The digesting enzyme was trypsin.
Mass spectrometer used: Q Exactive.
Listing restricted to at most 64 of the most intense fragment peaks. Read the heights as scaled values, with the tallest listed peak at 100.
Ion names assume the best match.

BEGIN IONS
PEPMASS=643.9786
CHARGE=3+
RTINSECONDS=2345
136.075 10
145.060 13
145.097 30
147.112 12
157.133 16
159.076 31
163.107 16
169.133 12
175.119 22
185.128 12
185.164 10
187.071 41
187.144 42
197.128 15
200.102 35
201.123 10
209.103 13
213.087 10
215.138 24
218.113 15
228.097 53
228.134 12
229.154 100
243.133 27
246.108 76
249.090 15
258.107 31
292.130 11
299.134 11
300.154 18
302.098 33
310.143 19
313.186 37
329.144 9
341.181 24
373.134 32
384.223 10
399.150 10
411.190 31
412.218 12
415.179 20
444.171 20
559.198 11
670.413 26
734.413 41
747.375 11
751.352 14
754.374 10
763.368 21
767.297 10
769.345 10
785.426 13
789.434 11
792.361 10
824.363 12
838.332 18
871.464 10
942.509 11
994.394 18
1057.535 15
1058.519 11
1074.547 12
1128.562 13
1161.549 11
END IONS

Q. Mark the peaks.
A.
145.060,b2
147.112,y1
218.113,a3
228.097,b3-H2O
246.108,b3
258.107,int(ADA)
292.130,y2-H2O
300.154,int(LAD)
302.098,int(DAD)
310.143,y2
329.144,int(ADAA)
341.181,b4-H2O
373.134,int(ADAD)
411.190,y3
412.218,b5-H2O
734.413,y6
871.464,y7
942.509,y8
1057.535,y9
1128.562,y10

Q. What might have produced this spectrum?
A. SGTLADADAADAHPIITM[Dioxidation]K - 90%

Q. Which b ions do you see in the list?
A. b2 and b3.

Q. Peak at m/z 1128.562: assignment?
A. Identity of m/z 1128.562: y10 - the last 10 residues (ADAHPIITMK), charge 1+.